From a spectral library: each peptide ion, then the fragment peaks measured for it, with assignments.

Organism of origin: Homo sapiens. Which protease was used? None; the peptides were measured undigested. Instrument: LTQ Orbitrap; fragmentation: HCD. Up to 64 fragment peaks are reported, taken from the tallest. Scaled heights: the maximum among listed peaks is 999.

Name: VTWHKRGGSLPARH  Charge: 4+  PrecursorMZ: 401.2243
110.0710	190 (immonium H)
128.1066	54
129.1018	325
136.0752	100
154.0857	38
156.0763	64 (y(1))
159.0911	138 (immonium W)
159.1122	71
167.0548	41
173.1278	90 (a(2))
175.1180	39
197.1277	41
201.1226	49 (b(2))
203.1018	78
208.8820	75
221.0834	90
225.0419	115
226.8924	49
230.8838	56
239.0938	135
240.6365	124 (y(4)(2+))
246.1550	38
260.1381	97
280.8664	159
288.0275	58
288.8495	38
295.1016	255
299.0601	77
306.8599	99
307.8573	97
308.8063	96
313.1125	44
314.8533	67
318.7904	159
324.8700	326
325.8050	52
332.8584	106
336.8015	97
343.2079	107
343.8094	40
350.8690	114
354.7150	44
354.7961	63
360.2104	70 (y(10)(3+))
372.8073	113
382.7831	39
382.8349	95
383.2135	107 (y(3))
383.8086	57
405.8967	109 (y(11)(3+))
418.9934	999
419.8122	86
462.5823	49
467.9219	42 (y(12)(3+))
468.2572	48 (y(12)(3+) 13C)
471.2828	69
480.2659	290 (y(4))
498.2790	48
501.6051	56 (y(13)(3+))
531.3021	51 (y(10)-NH3(2+))
539.8130	262 (y(10)(2+))
587.3380	104
599.8303	40 (y(11)-NH3(2+))
608.3425	271 (y(11)(2+))
Confidence in the match: 0.99